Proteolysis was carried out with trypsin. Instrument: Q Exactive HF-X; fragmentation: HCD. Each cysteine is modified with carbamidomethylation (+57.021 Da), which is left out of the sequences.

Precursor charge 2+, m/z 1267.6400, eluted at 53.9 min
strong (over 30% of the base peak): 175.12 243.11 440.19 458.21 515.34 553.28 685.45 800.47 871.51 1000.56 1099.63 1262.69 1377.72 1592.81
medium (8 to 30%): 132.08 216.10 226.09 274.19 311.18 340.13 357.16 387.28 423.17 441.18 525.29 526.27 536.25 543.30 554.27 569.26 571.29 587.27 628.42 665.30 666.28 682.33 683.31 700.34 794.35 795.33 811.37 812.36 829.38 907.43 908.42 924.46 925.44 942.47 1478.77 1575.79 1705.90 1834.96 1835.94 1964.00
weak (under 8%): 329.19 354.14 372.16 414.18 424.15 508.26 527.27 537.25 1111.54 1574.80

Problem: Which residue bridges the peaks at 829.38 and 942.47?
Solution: The observed gap, 113.09, agrees with the residue mass of leucine or isoleucine (L/I), 113.08.

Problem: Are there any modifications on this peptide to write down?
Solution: Yes. To report: deamidation on N16.

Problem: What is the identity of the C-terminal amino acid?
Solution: Residue: arginine (R).

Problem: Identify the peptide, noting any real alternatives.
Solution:
#1 NQNTIEEINTDYVEAN[Deamidated]GIQIVR	99%

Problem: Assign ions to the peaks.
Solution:
175.12  y1
216.10  internal NT
226.09  b2-NH3
243.11  b2
274.19  y2
311.18  internal NTI-H2O
329.19  internal NTI
340.13  b3-NH3
357.16  b3
387.28  y3
440.19  b4-H2O
441.18  b4-NH3
458.21  b4
515.34  y4
543.30  a5
553.28  b5-H2O
571.29  b5
628.42  y5
682.33  b6-H2O
683.31  b6-NH3
685.45  y6
700.34  b6
800.47  y7
811.37  b7-H2O
812.36  b7-NH3
829.38  b7
871.51  y8
924.46  b8-H2O
925.44  b8-NH3
942.47  b8
1000.56  y9
1099.63  y10
1262.69  y11
1377.72  y12
1478.77  y13
1574.80  y14-H2O
1575.79  y14-NH3
1592.81  y14
1705.90  y15
1834.96  y16
1964.00  y17

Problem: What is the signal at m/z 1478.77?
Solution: Ion: y13. m/z: 1478.77. Corresponds to the last 13 residues (TDYVEANGIQIVR), charge 1+.